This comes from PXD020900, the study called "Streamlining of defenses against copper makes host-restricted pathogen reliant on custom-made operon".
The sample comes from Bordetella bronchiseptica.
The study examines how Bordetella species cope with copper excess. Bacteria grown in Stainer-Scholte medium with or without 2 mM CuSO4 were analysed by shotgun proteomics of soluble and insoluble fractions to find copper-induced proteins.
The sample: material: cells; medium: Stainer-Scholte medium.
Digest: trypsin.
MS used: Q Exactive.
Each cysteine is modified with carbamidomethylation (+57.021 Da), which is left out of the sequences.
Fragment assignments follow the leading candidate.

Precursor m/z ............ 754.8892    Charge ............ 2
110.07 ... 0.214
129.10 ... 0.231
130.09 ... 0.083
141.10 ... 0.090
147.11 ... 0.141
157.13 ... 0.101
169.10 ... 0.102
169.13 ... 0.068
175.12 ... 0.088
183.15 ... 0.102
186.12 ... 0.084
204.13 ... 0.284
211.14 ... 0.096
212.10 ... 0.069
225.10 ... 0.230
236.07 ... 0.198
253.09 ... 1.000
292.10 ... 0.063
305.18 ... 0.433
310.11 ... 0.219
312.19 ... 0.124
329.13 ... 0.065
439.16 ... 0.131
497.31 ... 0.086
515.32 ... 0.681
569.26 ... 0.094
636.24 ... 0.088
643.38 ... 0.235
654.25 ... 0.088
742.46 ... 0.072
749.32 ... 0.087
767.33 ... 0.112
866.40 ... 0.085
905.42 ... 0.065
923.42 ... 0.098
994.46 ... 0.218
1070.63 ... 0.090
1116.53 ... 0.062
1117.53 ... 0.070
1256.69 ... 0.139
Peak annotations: 253.09 [b2+], 515.32 [y5+], 305.18 [y3+], 204.13 [y2+], 643.38 [y7+], 129.10 [y1-H2O+], 225.10 [a2+], 310.11 [b3+], 994.46 [b11+], 110.07 [immonium H], 147.11 [y1+], 1256.69 [y14+], 439.16 [b4+], 312.19 [PLT internal], 767.33 [b8+], 169.10 [AP internal], 183.15 [PL-CO internal], 923.42 [b10+], 211.14 [PL internal], 1070.63 [y12+], 141.10 [AP-CO internal], 654.25 [b7+], 636.24 [b7-H2O+], 749.32 [b8-H2O+], 497.31 [y5-H2O+], 866.40 [b9+], 186.12 [y2-H2O+], 130.09 [y1-NH3+], 292.10 [b3-H2O+]
Top candidate: DHGEGGTLVGAPLTGK (0.99)
PTMs: none | Elemental formula: C64H105N19O23 | Intensity explained: 86% | Cleavages seen: 11 of 15 | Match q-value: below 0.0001 | Measured neutral mass: 1507.764 Da | Residues the ladder does not order: D1-H2, G5-T7, P12-L13